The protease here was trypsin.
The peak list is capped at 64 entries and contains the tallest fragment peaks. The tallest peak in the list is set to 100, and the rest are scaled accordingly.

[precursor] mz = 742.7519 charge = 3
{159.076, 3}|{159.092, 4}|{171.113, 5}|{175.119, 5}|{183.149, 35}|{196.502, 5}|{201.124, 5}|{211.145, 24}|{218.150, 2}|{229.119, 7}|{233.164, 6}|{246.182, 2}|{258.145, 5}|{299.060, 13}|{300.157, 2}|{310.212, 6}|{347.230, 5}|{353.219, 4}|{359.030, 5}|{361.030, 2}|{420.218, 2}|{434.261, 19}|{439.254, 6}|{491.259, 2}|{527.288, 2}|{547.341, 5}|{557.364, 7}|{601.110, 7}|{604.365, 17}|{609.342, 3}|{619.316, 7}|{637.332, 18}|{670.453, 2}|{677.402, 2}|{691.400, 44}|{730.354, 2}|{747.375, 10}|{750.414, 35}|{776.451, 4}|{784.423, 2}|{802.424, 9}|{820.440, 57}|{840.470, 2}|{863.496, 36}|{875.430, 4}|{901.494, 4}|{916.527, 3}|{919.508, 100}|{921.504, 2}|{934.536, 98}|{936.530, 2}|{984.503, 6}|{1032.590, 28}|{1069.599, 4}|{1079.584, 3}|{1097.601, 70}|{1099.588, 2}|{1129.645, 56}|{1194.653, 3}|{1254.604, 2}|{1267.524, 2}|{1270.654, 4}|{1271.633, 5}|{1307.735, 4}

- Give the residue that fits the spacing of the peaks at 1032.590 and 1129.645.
  The residue mass of proline (P) is 97.053, which matches the gap of 97.055.

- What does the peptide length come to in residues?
  It has 21 residues.

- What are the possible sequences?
  SAVIEHLLAYPIVESGISTVK, 99%

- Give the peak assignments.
  246.182: y2; 347.230: y3; 434.261: y4; 547.341: y5; 604.365: y6; 691.400: y7; 820.440: y8; 919.508: y9; 1032.590: y10; 1129.645: y11; 159.076: b2; 258.145: b3; 637.332: b6; 750.414: b7; 863.496: b8; 934.536: b9; 1097.601: b10; 1194.653: b11; 1307.735: b12; 802.424: y8-H2O; 901.494: y9-H2O; 353.219: b4-H2O; 619.316: b6-H2O; 916.527: b9-H2O; 1079.584: b10-H2O; 1069.599: a10; 171.113: int. AV; 183.149: int. PI-CO; 201.124: int. IS; 211.145: int. PI; 229.119: int. VE; 310.212: int. PIV; 439.254: int. PIVE

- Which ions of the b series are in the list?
  b2, b3, b6, b7, b8, b9, b10, b11 and b12.

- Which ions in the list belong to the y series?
  y2, y3, y4, y5, y6, y7, y8, y9, y10 and y11.